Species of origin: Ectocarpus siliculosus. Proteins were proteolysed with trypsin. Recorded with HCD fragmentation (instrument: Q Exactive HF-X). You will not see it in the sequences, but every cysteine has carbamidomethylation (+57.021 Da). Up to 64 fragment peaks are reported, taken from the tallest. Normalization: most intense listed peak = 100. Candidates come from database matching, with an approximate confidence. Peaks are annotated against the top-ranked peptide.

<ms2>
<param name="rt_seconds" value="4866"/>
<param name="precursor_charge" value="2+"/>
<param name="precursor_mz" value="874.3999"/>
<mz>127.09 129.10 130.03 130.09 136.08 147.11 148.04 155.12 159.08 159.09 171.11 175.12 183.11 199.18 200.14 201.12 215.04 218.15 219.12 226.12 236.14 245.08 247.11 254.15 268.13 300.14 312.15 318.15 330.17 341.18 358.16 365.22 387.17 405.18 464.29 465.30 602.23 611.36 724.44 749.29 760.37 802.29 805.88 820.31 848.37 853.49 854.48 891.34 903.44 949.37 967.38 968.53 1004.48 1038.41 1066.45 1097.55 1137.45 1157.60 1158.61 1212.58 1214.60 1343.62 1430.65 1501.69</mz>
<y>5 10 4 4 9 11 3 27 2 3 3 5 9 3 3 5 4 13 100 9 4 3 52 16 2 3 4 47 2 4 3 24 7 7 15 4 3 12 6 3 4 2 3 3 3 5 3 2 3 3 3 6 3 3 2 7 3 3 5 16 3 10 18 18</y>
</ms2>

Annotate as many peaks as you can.
147.11,y1
218.15,y2
365.22,y3
464.29,y4
611.36,y5
724.44,y6
853.49,y7
1097.55,y9
1212.58,y10
1343.62,y11
1430.65,y12
1501.69,y13
247.11,b2
318.15,b3
405.18,b4
1137.45,b10
129.10,y1-H2O
130.09,y1-NH3
200.14,y2-H2O
201.12,y2-NH3
183.11,b2-CH4SO
254.15,b3-CH4SO
300.14,b3-H2O
341.18,b4-CH4SO
387.17,b4-H2O
219.12,a2
159.08,int(AS)
171.11,int(VA)
245.08,int(DE)
358.16,int(DEL)

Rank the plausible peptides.
* M(+15.99)VASMDEDELFVFAK (confidence 0.99)